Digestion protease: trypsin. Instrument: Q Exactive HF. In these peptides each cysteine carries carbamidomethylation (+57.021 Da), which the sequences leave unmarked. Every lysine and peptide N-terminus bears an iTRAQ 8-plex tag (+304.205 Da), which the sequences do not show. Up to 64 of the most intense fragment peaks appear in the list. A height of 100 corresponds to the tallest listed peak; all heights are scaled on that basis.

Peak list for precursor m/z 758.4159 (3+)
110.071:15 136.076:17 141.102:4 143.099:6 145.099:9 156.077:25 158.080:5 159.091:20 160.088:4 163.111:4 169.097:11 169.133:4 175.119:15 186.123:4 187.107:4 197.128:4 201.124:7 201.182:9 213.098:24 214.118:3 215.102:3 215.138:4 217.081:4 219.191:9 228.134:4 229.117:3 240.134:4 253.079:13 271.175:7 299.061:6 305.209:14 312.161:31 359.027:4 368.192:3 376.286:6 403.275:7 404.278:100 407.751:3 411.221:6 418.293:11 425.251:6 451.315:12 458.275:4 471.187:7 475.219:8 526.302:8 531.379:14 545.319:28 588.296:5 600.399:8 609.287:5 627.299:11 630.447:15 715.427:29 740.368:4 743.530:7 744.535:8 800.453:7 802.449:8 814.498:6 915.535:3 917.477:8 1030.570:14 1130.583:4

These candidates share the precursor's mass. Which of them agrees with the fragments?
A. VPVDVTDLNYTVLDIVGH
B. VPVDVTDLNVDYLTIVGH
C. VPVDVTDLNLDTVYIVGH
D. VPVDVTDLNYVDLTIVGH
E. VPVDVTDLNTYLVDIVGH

B. Number of matched b and y ions: 11 for A, 14 for B, 11 for C, 12 for D and 11 for E.

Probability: 0.99
Peaks accounted for:
| m/z | ion |
|---|---|
| 404.278 | b1 |
| 312.161 | y3 |
| 715.427 | b4 |
| 156.077 | y1 |
| 213.098 | y2 |
| 136.076 | Imm-Y |
| 110.071 | Imm-H |
| 1030.570 | b7 |
| 627.299 | int(PVDVTD) |
| 526.302 | y5 |
| 600.399 | b3 |
| 802.449 | y7 |
| 917.477 | y8 |
| 201.124 | int(VT) |
| 376.286 | a1 |
| 814.498 | b5 |
| 425.251 | y4 |
| 411.221 | int(PVDV) |
| 197.128 | int(PV) |
| 228.134 | int(LN) |
| 215.138 | int(LT) |
| 169.133 | int(PV-CO) |
| 187.107 | int(VD-CO) |
| 186.123 | int(NV-CO) |
| 217.081 | int(TD) |
| 1130.583 | y10 |
| 215.102 | int(VD) |
| 229.117 | int(DL) |
| 915.535 | b6 |
| 214.118 | int(NV) |